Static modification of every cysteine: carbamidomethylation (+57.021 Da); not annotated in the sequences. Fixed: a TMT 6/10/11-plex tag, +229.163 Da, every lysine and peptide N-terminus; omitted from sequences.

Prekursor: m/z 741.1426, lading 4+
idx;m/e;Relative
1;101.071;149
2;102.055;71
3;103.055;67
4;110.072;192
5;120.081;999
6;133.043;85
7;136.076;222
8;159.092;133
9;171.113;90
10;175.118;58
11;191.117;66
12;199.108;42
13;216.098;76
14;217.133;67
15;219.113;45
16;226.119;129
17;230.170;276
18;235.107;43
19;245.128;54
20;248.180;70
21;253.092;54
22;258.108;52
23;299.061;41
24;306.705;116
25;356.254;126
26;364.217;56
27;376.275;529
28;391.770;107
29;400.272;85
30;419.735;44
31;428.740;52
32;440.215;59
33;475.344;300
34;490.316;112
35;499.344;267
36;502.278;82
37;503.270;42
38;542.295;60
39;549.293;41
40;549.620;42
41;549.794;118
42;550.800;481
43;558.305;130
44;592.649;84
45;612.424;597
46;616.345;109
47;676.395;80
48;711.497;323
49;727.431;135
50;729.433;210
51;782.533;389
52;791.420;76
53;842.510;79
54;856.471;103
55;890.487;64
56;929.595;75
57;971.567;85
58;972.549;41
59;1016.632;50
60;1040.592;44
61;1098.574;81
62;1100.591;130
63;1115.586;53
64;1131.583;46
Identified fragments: Q immonium at 101.071, E immonium at 102.055, F immonium at 120.081, C(cam) immonium at 133.043, W immonium at 159.092, intact tag at 230.170, int(AEG) at 258.108, y1 at 376.275, int(PQVD) at 440.215, y2 at 490.316, b3 at 503.270, y7-H2O²⁺ at 549.293, y7-NH3²⁺ at 549.794, y7²⁺ at 558.305, b4 at 616.345, y3 at 676.395, b5 at 729.433, y4 at 791.420, b6 at 842.510, y5 at 890.487, b7 at 971.567, y7-NH3 at 1098.574, y7 at 1115.586, b8 at 1131.583
Proposed sequence: GDTLLLECFAEGLPTPQVDWNK
How sure: confident
Theoretical neutral mass: 2960.5359 Da
Error: +1.8 ppm
Share of listed intensity explained: 42%
Order taken from the database: G1-T3, F9-T15, P16-Q17

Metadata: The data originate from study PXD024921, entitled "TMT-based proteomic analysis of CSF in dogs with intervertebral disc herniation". The analysed material came from Canis lupus familiaris. Recorded for this sample: material: cerebrospinal fluid; multiplexed groups: intervertebral disc herniation and healthy control, with pooled internal standard. Peptides were generated by digestion with trypsin. Data were collected on Q Exactive Plus.